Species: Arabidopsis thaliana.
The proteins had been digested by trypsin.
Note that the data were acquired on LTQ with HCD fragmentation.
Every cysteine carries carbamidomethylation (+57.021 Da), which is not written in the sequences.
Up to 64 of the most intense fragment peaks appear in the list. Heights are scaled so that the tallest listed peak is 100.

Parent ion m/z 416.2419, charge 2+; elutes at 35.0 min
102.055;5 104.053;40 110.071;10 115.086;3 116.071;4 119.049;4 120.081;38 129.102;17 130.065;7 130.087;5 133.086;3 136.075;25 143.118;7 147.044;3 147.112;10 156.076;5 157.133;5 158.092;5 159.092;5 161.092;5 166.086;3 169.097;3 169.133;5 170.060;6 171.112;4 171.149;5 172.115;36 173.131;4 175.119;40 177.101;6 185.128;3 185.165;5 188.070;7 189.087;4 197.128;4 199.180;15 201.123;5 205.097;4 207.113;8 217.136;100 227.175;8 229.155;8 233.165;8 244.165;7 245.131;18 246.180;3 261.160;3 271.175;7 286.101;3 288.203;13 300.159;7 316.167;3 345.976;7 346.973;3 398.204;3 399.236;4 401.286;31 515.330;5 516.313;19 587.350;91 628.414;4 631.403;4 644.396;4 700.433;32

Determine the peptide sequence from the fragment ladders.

The precursor sits at m/z 416.2419 with charge 2+, so the neutral mass is 830.469 Da.

y series, C-terminal end first, starting from the mass of water plus a proton (19.018):
y1 175.119: +156.101 = R
y2 288.203: +113.084 = L/I
y3 401.286: +113.083 = L/I
y4 516.313: +115.027 = D
y5 587.350: +71.037 = A
y6 700.433: +113.083 = L/I
Last y -> MH+ (whole peptide): 131.04 = M

The b-ion series, read from the N-terminus, with a start of 1.007 (one proton):
b2 245.131: +244.124 = possibly F + P, or L/I + M
b3 316.167: +71.036 = A

The spectrum matches MLADILR, whose calculated mass is 830.468 Da. The steps do not tell L from I, so the letters chosen there are not shown by the ladders.

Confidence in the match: very strong, 99%
Peak annotations: 104.053: immonium M, 157.133: LA-CO internal, 158.092: y1-NH3, 175.119: y1, 185.128: LA internal, 199.180: IL-CO internal, 217.136: a2, 227.175: IL internal, 245.131: b2, 271.175: y2-NH3, 288.203: y2, 316.167: b3, 401.286: y3, 516.313: y4, 587.350: y5, 700.433: y6